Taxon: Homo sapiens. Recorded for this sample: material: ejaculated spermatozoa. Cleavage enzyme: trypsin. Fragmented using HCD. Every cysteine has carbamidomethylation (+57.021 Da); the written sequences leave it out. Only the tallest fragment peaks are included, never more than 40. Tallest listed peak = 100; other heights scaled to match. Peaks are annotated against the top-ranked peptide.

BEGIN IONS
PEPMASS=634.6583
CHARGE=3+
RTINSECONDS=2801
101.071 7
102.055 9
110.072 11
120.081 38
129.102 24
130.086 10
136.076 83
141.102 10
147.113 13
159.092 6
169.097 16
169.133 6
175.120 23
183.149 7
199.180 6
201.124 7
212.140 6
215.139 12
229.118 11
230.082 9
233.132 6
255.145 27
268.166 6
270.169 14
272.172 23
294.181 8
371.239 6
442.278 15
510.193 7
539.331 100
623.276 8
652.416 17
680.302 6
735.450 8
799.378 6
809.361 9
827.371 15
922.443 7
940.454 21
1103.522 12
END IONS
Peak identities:
- 175.120: y1 +R
- 272.172: y2 +P
- 371.239: y3 +V
- 442.278: y4 +A
- 539.331: y5 +P
- 270.169: y5^2
- 652.416: y6 +I
- 510.193: b4
- 623.276: b5 +L
- 680.302: b6 +G
- 827.371: b7 +F
- 940.454: b8 +L
- 1103.522: b9 +Y
- 255.145: y2-17
- 735.450: y7-64
- 809.361: b7-18
- 922.443: b8-18
- 102.055: a1
- 799.378: a7
- 141.102: internal PA-28
- 169.097: internal PA
- 268.166: internal PAV
- 110.072: imm H
- 120.081: imm F
- 136.076: imm Y
Peptide: ENEHLGFLYM(+15.99)IPAVPR (almost certain)
Precursor error: +1.3 ppm | Backbone bonds with an ion: 12 of 15 | From protein: Dynein axonemal heavy chain 6 (DNAH6, Q9C0G6) | Residues: 195-210 | Species: Homo sapiens | Precursor neutral mass: 1900.953 Da | Order not fixed by the main ion series: E1-H4